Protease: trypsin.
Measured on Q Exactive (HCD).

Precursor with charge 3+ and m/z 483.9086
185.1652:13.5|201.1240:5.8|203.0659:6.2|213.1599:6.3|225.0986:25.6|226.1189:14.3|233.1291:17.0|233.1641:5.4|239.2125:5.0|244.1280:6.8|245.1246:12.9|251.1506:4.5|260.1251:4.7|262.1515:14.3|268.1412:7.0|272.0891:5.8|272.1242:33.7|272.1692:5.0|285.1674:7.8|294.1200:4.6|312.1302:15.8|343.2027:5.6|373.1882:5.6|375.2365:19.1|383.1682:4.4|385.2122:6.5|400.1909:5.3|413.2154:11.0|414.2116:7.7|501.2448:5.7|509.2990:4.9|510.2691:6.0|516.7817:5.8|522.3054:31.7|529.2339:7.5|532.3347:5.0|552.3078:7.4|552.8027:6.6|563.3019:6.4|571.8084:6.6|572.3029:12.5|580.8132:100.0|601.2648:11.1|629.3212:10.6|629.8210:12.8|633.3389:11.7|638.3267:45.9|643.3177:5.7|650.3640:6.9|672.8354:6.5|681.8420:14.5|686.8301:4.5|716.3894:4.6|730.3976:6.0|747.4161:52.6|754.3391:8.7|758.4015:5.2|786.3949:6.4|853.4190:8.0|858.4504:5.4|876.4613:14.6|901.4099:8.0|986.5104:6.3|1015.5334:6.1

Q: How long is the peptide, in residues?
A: 13 residues long.

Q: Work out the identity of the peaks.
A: 262.1515 [y2] | 375.2365 [y3] | 522.3054 [y4] | 650.3640 [y5] | 747.4161 [y6] | 876.4613 [y7] | 516.7817 [y8++] | 552.3078 [y9++] | 580.8132 [y10++] | 638.3267 [y11++] | 681.8420 [y12++] | 245.1246 [y2-NH3] | 633.3389 [y5-NH3] | 730.3976 [y6-NH3] | 858.4504 [y7-H2O] | 1015.5334 [y8-NH3] | 571.8084 [y10-H2O++] | 572.3029 [y10-NH3++] | 629.3212 [y11-H2O++] | 672.8354 [y12-H2O++] | 272.0891 [b3-H2O] | 529.2339 [b10-H2O++] | 201.1240 [int IS] | 203.0659 [int SD] | 226.1189 [int PQ] | 285.1674 [int GAR] | 373.1882 [int PQF] | 414.2116 [int GARE] | 629.8210 [y11-H2O++ M+1]

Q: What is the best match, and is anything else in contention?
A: SSDGAREPQFISR
Posterior probability: 99%
Alternatives: none

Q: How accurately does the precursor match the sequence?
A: The m/z calculates to 483.9075, so the error is +2.2 ppm.